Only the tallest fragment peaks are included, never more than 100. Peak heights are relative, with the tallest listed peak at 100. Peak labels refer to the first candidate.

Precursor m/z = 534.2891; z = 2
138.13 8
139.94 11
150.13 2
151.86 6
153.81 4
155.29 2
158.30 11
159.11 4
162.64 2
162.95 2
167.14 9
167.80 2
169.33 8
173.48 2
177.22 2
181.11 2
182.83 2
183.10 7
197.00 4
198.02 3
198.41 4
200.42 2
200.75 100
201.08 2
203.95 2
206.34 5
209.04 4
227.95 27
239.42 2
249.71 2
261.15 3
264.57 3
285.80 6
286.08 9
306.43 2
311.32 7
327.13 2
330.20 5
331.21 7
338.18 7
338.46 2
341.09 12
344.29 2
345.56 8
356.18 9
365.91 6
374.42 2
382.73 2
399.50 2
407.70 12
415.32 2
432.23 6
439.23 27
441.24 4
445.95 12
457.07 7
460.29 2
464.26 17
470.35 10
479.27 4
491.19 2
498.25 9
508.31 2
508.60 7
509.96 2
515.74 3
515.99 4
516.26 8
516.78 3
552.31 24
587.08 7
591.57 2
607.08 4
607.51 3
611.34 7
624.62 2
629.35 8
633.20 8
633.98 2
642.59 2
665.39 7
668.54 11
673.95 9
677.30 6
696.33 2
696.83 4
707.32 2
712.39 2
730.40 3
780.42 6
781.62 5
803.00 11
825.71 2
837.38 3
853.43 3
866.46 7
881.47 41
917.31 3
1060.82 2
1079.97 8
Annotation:
- 159.11: a2
- 338.18: y2
- 432.23: y7-H2O^2+
- 439.23: y3
- 441.24: y7^2+
- 498.25: b5-H2O
- 516.26: b5
- 552.31: y4
- 611.34: b6-H2O
- 629.35: b6
- 665.39: y5
- 730.40: b7
- 780.42: y6
- 881.47: y7
Match: SVTDLITYR (near certain)
Modifications: none
Mass error: -2.1 ppm
Cleavages seen: 6 of 8
Observed mass: 1066.564 Da
Specificity: one end was not made by the enzyme

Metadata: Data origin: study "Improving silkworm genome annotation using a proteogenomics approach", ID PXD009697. The sample was obtained from Bombyx mori. The protease used was trypsin. What were the spectra measured on? LTQ Orbitrap.